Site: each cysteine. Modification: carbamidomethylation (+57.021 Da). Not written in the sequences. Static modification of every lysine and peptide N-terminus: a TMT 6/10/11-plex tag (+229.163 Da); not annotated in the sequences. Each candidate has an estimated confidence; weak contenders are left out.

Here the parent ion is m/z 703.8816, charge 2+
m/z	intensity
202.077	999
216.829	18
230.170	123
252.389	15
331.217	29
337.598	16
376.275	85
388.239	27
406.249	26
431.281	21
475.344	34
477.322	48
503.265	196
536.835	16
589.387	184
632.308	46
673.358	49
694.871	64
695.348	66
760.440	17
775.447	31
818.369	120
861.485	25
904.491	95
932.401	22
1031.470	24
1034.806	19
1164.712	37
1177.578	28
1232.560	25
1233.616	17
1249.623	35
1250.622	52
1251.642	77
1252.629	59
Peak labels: y1 = 376.275, y2 = 475.344, y3 = 589.387, y5 = 775.447, y6 = 904.491, b1 = 331.217, b2 = 388.239, b3 = 503.265, b4 = 632.308, b6 = 818.369, b8 = 1031.470, precursor-H2O++ = 694.871, tag ion = 230.170
Assignment: TGN(+0.98)EAN(+0.98)NVK (confident, 99%)
Theoretical neutral mass: 1405.7455 Da
Precursor mass error: +2.3 ppm
Share of listed intensity explained: 39%
Source protein: DUF937 domain-containing protein (EU348_08315, A0A411DLC9)
Observed mass: 1405.749 Da

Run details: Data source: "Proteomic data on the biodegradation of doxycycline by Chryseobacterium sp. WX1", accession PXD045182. Material from Chryseobacterium sp. P567 was analysed. Conditions of this sample: strain: WX1; material: cells; time: 24 h; medium: doxycycline degradation medium. The protease here was trypsin. Fragmentation by HCD; spectra measured on Orbitrap Exploris 480.